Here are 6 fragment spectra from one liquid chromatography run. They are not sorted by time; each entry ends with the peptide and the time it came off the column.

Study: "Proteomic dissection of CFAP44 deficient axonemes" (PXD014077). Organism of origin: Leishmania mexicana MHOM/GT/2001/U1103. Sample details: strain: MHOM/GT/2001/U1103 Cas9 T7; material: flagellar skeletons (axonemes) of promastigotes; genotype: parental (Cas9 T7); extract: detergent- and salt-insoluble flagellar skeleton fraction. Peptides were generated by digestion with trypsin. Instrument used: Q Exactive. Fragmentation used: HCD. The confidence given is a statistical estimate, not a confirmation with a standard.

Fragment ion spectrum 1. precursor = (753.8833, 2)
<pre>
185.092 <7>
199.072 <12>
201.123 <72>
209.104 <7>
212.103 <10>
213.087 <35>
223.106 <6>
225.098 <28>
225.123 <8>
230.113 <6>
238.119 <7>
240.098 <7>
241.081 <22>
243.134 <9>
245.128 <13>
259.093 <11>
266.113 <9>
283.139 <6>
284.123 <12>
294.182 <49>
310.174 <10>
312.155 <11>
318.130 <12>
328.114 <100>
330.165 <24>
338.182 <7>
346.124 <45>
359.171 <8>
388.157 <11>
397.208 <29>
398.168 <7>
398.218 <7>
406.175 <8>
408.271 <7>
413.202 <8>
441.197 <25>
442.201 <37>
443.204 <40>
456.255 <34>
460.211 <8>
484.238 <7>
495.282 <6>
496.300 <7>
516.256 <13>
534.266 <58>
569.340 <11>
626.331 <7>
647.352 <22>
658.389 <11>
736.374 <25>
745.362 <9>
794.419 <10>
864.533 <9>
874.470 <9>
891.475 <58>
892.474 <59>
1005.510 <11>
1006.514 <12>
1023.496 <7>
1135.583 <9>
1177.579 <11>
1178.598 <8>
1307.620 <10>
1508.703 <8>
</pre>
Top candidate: SIETANPFLHSYK 0.99
Labelled peaks:
<pre>
185.092 <7> "unknown"
199.072 <12> "unknown"
201.123 <72> "b2"
209.104 <7> "unknown"
212.103 <10> "unknown"
213.087 <35> "unknown"
223.106 <6> "unknown"
225.098 <28> "unknown"
225.123 <8> "unknown"
230.113 <6> "unknown"
238.119 <7> "unknown"
240.098 <7> "unknown"
241.081 <22> "unknown"
243.134 <9> "unknown"
245.128 <13> "unknown"
259.093 <11> "unknown"
266.113 <9> "unknown"
283.139 <6> "int ANP"
284.123 <12> "unknown"
294.182 <49> "unknown"
310.174 <10> "y2"
312.155 <11> "b3-18"
318.130 <12> "unknown"
328.114 <100> "unknown"
330.165 <24> "b3"
338.182 <7> "int LHS"
346.124 <45> "unknown"
359.171 <8> "int NPF"
388.157 <11> "unknown"
397.208 <29> "y3"
398.168 <7> "unknown"
398.218 <7> "int FLH"
406.175 <8> "unknown"
408.271 <7> "unknown"
413.202 <8> "b4-18"
441.197 <25> "unknown"
442.201 <37> "unknown"
443.204 <40> "unknown"
456.255 <34> "unknown"
460.211 <8> "unknown"
484.238 <7> "b5-18"
495.282 <6> "unknown"
496.300 <7> "unknown"
516.256 <13> "y4-18"
534.266 <58> "y4"
569.340 <11> "unknown"
626.331 <7> "unknown"
647.352 <22> "y5"
658.389 <11> "unknown"
736.374 <25> "unknown"
745.362 <9> "prec-17^2"
794.419 <10> "y6"
864.533 <9> "unknown"
874.470 <9> "unknown"
891.475 <58> "y7"
892.474 <59> "y7 M+1"
1005.510 <11> "y8"
1006.514 <12> "y8 M+1"
1023.496 <7> "unknown"
1135.583 <9> "unknown"
1177.579 <11> "unknown"
1178.598 <8> "unknown"
1307.620 <10> "unknown"
1508.703 <8> "unknown"
</pre>
Elution time: 46.0 minutes

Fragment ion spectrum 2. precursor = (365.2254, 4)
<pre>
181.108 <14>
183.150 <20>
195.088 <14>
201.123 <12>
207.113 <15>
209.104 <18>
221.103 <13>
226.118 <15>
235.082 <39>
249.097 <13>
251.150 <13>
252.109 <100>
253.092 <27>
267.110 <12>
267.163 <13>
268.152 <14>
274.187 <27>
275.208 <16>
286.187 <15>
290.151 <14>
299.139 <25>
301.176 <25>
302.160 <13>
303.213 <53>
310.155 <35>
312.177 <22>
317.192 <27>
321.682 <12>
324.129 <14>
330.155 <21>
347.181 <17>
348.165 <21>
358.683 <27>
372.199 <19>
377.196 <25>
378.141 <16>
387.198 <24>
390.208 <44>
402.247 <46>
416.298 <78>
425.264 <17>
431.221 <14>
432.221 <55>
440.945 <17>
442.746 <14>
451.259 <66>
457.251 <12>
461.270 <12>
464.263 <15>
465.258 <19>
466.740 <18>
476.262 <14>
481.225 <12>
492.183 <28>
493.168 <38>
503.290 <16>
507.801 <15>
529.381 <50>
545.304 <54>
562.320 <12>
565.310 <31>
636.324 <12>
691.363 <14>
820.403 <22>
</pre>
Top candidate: HADRRPPVLLKR 0.99
Labelled peaks:
<pre>
181.108 <14> "a2"
183.150 <20> "unknown"
195.088 <14> "unknown"
201.123 <12> "unknown"
207.113 <15> "unknown"
209.104 <18> "b2"
221.103 <13> "unknown"
226.118 <15> "unknown"
235.082 <39> "unknown"
249.097 <13> "unknown"
251.150 <13> "unknown"
252.109 <100> "unknown"
253.092 <27> "unknown"
267.110 <12> "unknown"
267.163 <13> "unknown"
268.152 <14> "unknown"
274.187 <27> "unknown"
275.208 <16> "unknown"
286.187 <15> "y2-17"
290.151 <14> "unknown"
299.139 <25> "unknown"
301.176 <25> "unknown"
302.160 <13> "unknown"
303.213 <53> "y2"
310.155 <35> "b5-17^2"
312.177 <22> "unknown"
317.192 <27> "unknown"
321.682 <12> "unknown"
324.129 <14> "b3"
330.155 <21> "unknown"
347.181 <17> "unknown"
348.165 <21> "unknown"
358.683 <27> "b6-17^2"
372.199 <19> "unknown"
377.196 <25> "unknown"
378.141 <16> "unknown"
387.198 <24> "unknown"
390.208 <44> "unknown"
402.247 <46> "unknown"
416.298 <78> "y3"
425.264 <17> "unknown"
431.221 <14> "unknown"
432.221 <55> "unknown"
440.945 <17> "y11^3"
442.746 <14> "unknown"
451.259 <66> "unknown"
457.251 <12> "unknown"
461.270 <12> "unknown"
464.263 <15> "unknown"
465.258 <19> "b8^2"
466.740 <18> "unknown"
476.262 <14> "unknown"
481.225 <12> "unknown"
492.183 <28> "unknown"
493.168 <38> "unknown"
503.290 <16> "unknown"
507.801 <15> "unknown"
529.381 <50> "y4"
545.304 <54> "unknown"
562.320 <12> "unknown"
565.310 <31> "unknown"
636.324 <12> "unknown"
691.363 <14> "unknown"
820.403 <22> "unknown"
</pre>
Elution time: 18.7 minutes

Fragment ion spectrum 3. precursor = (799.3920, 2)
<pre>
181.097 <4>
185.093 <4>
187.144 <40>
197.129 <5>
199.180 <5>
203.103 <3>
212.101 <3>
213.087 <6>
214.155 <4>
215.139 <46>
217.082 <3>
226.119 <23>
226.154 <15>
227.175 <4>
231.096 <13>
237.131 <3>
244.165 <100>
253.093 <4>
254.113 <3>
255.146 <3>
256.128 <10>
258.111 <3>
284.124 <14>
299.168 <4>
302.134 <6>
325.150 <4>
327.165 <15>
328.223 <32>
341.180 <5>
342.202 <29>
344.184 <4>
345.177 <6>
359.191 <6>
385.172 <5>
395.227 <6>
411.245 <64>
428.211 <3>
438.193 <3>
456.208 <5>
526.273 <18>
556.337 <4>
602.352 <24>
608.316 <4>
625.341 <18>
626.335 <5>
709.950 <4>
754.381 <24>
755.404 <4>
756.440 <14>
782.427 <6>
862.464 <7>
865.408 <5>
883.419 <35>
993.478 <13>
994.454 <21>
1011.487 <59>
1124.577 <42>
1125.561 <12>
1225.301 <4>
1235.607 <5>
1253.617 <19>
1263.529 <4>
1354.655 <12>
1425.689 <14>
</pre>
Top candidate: ATATELQEEVDHVR 0.99
Labelled peaks:
<pre>
181.097 <4> "unknown"
185.093 <4> "unknown"
187.144 <40> "unknown"
197.129 <5> "unknown"
199.180 <5> "unknown"
203.103 <3> "int TE-28"
212.101 <3> "unknown"
213.087 <6> "int TE-18"
214.155 <4> "unknown"
215.139 <46> "unknown"
217.082 <3> "unknown"
226.119 <23> "b3-18"
226.154 <15> "unknown"
227.175 <4> "unknown"
231.096 <13> "int TE"
237.131 <3> "unknown"
244.165 <100> "unknown"
253.093 <4> "int DH"
254.113 <3> "unknown"
255.146 <3> "unknown"
256.128 <10> "unknown"
258.111 <3> "unknown"
284.124 <14> "int ATE-18"
299.168 <4> "unknown"
302.134 <6> "int ATE"
325.150 <4> "unknown"
327.165 <15> "b4-18"
328.223 <32> "unknown"
341.180 <5> "unknown"
342.202 <29> "unknown"
344.184 <4> "int TEL"
345.177 <6> "b4"
359.191 <6> "unknown"
385.172 <5> "unknown"
395.227 <6> "unknown"
411.245 <64> "y3"
428.211 <3> "unknown"
438.193 <3> "unknown"
456.208 <5> "b5-18"
526.273 <18> "y4"
556.337 <4> "unknown"
602.352 <24> "unknown"
608.316 <4> "y5-17"
625.341 <18> "y5"
626.335 <5> "unknown"
709.950 <4> "unknown"
754.381 <24> "y6"
755.404 <4> "unknown"
756.440 <14> "unknown"
782.427 <6> "unknown"
862.464 <7> "unknown"
865.408 <5> "y7-18"
883.419 <35> "y7"
993.478 <13> "y8-18"
994.454 <21> "y8-17"
1011.487 <59> "y8"
1124.577 <42> "y9"
1125.561 <12> "unknown"
1225.301 <4> "unknown"
1235.607 <5> "y10-18"
1253.617 <19> "y10"
1263.529 <4> "unknown"
1354.655 <12> "y11"
1425.689 <14> "y12"
</pre>
Elution time: 37.7 minutes

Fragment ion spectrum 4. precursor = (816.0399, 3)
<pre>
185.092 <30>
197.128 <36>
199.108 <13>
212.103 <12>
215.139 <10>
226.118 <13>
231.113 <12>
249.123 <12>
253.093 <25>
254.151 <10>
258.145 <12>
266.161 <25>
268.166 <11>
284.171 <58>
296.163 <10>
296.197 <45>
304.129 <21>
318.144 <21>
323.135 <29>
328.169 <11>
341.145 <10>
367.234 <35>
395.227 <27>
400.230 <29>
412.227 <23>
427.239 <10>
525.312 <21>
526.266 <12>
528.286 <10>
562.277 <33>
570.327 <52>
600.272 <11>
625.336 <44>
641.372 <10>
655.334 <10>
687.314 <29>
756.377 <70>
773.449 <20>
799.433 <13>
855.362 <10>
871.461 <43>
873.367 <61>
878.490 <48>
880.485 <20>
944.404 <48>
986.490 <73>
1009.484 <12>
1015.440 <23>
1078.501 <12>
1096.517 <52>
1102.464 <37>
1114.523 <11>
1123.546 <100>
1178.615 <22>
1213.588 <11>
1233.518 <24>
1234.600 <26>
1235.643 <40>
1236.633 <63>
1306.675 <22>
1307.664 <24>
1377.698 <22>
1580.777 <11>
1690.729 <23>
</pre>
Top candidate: TPMPVVMPSSSVMSAAGESSNDHK 0.99
Labelled peaks:
<pre>
185.092 <30> "unknown"
197.128 <36> "unknown"
199.108 <13> "b2"
212.103 <12> "unknown"
215.139 <10> "unknown"
226.118 <13> "unknown"
231.113 <12> "unknown"
249.123 <12> "unknown"
253.093 <25> "unknown"
254.151 <10> "unknown"
258.145 <12> "unknown"
266.161 <25> "y2-18"
268.166 <11> "unknown"
284.171 <58> "y2"
296.163 <10> "unknown"
296.197 <45> "int PVV"
304.129 <21> "unknown"
318.144 <21> "int SVM"
323.135 <29> "unknown"
328.169 <11> "int MPV"
341.145 <10> "unknown"
367.234 <35> "unknown"
395.227 <27> "unknown"
400.230 <29> "unknown"
412.227 <23> "unknown"
427.239 <10> "int MPVV"
525.312 <21> "unknown"
526.266 <12> "b5"
528.286 <10> "unknown"
562.277 <33> "unknown"
570.327 <52> "unknown"
600.272 <11> "y5"
625.336 <44> "b6"
641.372 <10> "unknown"
655.334 <10> "unknown"
687.314 <29> "unknown"
756.377 <70> "b7"
773.449 <20> "unknown"
799.433 <13> "unknown"
855.362 <10> "y8-18"
871.461 <43> "unknown"
873.367 <61> "y8"
878.490 <48> "unknown"
880.485 <20> "unknown"
944.404 <48> "y9"
986.490 <73> "unknown"
1009.484 <12> "b10-18"
1015.440 <23> "y10"
1078.501 <12> "unknown"
1096.517 <52> "b11-18"
1102.464 <37> "y11"
1114.523 <11> "b11"
1123.546 <100> "unknown"
1178.615 <22> "unknown"
1213.588 <11> "b12"
1233.518 <24> "y12"
1234.600 <26> "unknown"
1235.643 <40> "unknown"
1236.633 <63> "unknown"
1306.675 <22> "unknown"
1307.664 <24> "unknown"
1377.698 <22> "unknown"
1580.777 <11> "unknown"
1690.729 <23> "y17"
</pre>
Elution time: 50.4 minutes

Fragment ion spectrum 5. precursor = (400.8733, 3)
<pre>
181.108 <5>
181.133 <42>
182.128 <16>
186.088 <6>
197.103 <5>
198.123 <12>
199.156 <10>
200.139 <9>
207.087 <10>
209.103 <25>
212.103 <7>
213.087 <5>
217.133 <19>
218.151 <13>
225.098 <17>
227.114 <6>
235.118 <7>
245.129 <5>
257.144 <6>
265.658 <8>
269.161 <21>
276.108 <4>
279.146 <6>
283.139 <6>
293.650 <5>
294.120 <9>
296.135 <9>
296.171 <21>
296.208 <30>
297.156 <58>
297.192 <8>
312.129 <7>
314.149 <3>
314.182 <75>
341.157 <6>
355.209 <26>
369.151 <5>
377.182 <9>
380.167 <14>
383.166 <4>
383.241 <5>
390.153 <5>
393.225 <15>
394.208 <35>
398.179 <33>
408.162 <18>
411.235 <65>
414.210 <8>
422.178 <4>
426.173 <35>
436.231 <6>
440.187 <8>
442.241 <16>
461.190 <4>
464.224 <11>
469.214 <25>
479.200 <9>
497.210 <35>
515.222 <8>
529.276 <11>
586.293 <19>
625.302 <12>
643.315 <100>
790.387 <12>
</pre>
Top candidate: KANPFGGSSHAK 0.90
Labelled peaks:
<pre>
181.108 <5> "int HA-28"
181.133 <42> "unknown"
182.128 <16> "b2-18"
186.088 <6> "int AN"
197.103 <5> "int SH-28"
198.123 <12> "unknown"
199.156 <10> "unknown"
200.139 <9> "b2"
207.087 <10> "int SH-18"
209.103 <25> "int HA"
212.103 <7> "int NP"
213.087 <5> "unknown"
217.133 <19> "int PF-28"
218.151 <13> "y2"
225.098 <17> "int SH"
227.114 <6> "unknown"
235.118 <7> "unknown"
245.129 <5> "int PF"
257.144 <6> "unknown"
265.658 <8> "unknown"
269.161 <21> "unknown"
276.108 <4> "unknown"
279.146 <6> "unknown"
283.139 <6> "int ANP"
293.650 <5> "y6^2"
294.120 <9> "int SSH-18"
296.135 <9> "int SHA"
296.171 <21> "b3-18"
296.208 <30> "unknown"
297.156 <58> "b3-17"
297.192 <8> "unknown"
312.129 <7> "int SSH"
314.149 <3> "unknown"
314.182 <75> "b3"
341.157 <6> "unknown"
355.209 <26> "y3"
369.151 <5> "int GSSH"
377.182 <9> "unknown"
380.167 <14> "unknown"
383.166 <4> "int SSHA"
383.241 <5> "a4"
390.153 <5> "unknown"
393.225 <15> "b4-18"
394.208 <35> "b4-17"
398.179 <33> "unknown"
408.162 <18> "unknown"
411.235 <65> "b4"
414.210 <8> "unknown"
422.178 <4> "unknown"
426.173 <35> "unknown"
436.231 <6> "unknown"
440.187 <8> "unknown"
442.241 <16> "y4"
461.190 <4> "unknown"
464.224 <11> "unknown"
469.214 <25> "unknown"
479.200 <9> "unknown"
497.210 <35> "unknown"
515.222 <8> "unknown"
529.276 <11> "y5"
586.293 <19> "y6"
625.302 <12> "y7-18"
643.315 <100> "y7"
790.387 <12> "y8"
</pre>
Elution time: 14.7 minutes

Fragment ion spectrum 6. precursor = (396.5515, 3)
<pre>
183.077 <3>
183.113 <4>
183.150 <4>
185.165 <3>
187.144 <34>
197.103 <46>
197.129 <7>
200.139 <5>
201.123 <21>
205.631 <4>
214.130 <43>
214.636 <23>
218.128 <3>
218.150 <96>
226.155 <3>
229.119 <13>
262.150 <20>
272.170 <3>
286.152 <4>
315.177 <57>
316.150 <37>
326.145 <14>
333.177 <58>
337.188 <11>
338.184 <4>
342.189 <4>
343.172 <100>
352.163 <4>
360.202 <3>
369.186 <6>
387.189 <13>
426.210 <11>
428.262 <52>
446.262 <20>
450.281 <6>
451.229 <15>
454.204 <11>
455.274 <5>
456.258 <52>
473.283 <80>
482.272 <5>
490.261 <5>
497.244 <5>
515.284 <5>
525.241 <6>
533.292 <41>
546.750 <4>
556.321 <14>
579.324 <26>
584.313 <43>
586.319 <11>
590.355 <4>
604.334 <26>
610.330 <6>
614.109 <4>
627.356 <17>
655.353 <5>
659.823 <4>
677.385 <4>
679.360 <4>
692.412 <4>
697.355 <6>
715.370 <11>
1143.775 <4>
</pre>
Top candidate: GRELQASIDAK 0.99
Labelled peaks:
<pre>
183.077 <3> "unknown"
183.113 <4> "unknown"
183.150 <4> "unknown"
185.165 <3> "unknown"
187.144 <34> "unknown"
197.103 <46> "b2-17"
197.129 <7> "unknown"
200.139 <5> "y2-18"
201.123 <21> "y2-17"
205.631 <4> "unknown"
214.130 <43> "b2"
214.636 <23> "unknown"
218.128 <3> "unknown"
218.150 <96> "y2"
226.155 <3> "unknown"
229.119 <13> "int ID"
262.150 <20> "unknown"
272.170 <3> "unknown"
286.152 <4> "int RE"
315.177 <57> "a3"
316.150 <37> "y3-17"
326.145 <14> "b3-17"
333.177 <58> "y3"
337.188 <11> "unknown"
338.184 <4> "unknown"
342.189 <4> "unknown"
343.172 <100> "b3"
352.163 <4> "unknown"
360.202 <3> "unknown"
369.186 <6> "unknown"
387.189 <13> "int ASID"
426.210 <11> "unknown"
428.262 <52> "a4"
446.262 <20> "y4"
450.281 <6> "unknown"
451.229 <15> "unknown"
454.204 <11> "unknown"
455.274 <5> "unknown"
456.258 <52> "b4"
473.283 <80> "unknown"
482.272 <5> "unknown"
490.261 <5> "unknown"
497.244 <5> "unknown"
515.284 <5> "y5-18"
525.241 <6> "unknown"
533.292 <41> "y5"
546.750 <4> "unknown"
556.321 <14> "a5"
579.324 <26> "unknown"
584.313 <43> "b5"
586.319 <11> "y6-18"
590.355 <4> "unknown"
604.334 <26> "y6"
610.330 <6> "unknown"
614.109 <4> "unknown"
627.356 <17> "a6"
655.353 <5> "b6"
659.823 <4> "unknown"
677.385 <4> "unknown"
679.360 <4> "unknown"
692.412 <4> "unknown"
697.355 <6> "unknown"
715.370 <11> "y7-17"
1143.775 <4> "unknown"
</pre>
Elution time: 21.7 minutes